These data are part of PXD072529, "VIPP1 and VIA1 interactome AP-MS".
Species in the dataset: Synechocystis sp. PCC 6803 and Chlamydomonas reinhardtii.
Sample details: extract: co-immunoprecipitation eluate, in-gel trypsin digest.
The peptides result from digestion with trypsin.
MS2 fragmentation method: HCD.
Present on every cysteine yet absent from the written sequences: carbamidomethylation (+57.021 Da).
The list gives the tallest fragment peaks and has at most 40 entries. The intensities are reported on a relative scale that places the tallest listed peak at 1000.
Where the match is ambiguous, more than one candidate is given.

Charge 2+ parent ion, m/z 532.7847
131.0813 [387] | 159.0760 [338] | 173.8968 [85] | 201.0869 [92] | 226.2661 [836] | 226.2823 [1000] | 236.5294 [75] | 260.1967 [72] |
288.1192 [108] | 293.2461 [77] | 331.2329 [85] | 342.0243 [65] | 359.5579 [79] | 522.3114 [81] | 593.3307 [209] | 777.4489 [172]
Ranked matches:
1) SAEAIFDALK 99%
PTMs: none
Elemental formula: C48H77N11O16
Matched intensity: 36%
Backbone bonds with an ion: 5 of 9
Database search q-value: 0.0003
Source protein: TOG domain-containing protein (CHLRE_14g633750v5, A0A2K3CZ10)
Peak annotations:
y2 260.1967
y3 331.2329
y5 593.3307
y7 777.4489
b2 159.0760
b3 288.1192
a2 131.0813